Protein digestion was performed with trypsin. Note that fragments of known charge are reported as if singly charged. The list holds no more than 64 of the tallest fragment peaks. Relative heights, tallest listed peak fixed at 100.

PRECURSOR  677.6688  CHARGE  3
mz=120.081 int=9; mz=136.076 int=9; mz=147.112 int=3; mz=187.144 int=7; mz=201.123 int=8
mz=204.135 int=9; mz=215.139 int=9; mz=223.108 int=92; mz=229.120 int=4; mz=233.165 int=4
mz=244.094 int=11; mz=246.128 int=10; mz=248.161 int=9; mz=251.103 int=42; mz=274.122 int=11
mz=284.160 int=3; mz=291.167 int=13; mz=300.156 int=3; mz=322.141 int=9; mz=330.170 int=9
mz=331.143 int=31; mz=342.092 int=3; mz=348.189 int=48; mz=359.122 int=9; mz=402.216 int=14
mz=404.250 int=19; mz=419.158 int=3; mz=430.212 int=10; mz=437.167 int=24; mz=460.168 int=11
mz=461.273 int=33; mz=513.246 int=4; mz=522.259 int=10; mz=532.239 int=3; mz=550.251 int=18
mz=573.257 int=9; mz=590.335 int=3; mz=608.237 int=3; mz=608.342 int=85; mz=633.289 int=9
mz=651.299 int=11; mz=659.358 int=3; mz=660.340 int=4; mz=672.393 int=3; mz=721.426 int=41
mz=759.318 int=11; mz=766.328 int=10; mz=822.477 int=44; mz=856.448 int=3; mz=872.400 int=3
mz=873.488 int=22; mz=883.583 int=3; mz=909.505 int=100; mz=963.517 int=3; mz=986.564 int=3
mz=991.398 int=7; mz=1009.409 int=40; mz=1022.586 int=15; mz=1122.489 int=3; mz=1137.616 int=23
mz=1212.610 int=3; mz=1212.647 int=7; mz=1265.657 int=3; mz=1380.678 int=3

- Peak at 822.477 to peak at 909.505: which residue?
  The residue mass of serine (S) is 87.032, which matches the gap of 87.028.

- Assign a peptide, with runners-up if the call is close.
  SYADLTDQDLSTLFLGSGK
Match probability: 0.99
Close rivals: none close

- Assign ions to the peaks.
  147.112: y1, 204.135: y2, 291.167: y3, 348.189: y4, 461.273: y5, 608.342: y6, 721.426: y7, 822.477: y8, 909.505: y9, 1022.586: y10, 1137.616: y11, 251.103: b2, 322.141: b3, 437.167: b4, 550.251: b5, 651.299: b6, 766.328: b7, 1009.409: b9, 1122.489: b10, 590.335: y6-H2O, 419.158: b4-H2O, 532.239: b5-H2O, 633.289: b6-H2O, 991.398: b9-H2O, 223.108: a2, 522.259: a5, 187.144: internal-LT-CO, 201.123: internal-LS, 215.139: internal-LT, 229.120: internal-DL, 244.094: internal-DQ, 300.156: internal-ADL, 359.122: internal-DQD, 460.168: internal-TDQD, 120.081: F immonium, 136.076: Y immonium

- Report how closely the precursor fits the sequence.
  Calculation gives m/z 677.6687, hence an error of +0.1 ppm.

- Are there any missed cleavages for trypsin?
  None were missed.

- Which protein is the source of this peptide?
  Nucleolin-like (LOC113493677, A0A7E5VGX7, Trichoplusia ni), residues 507 to 525.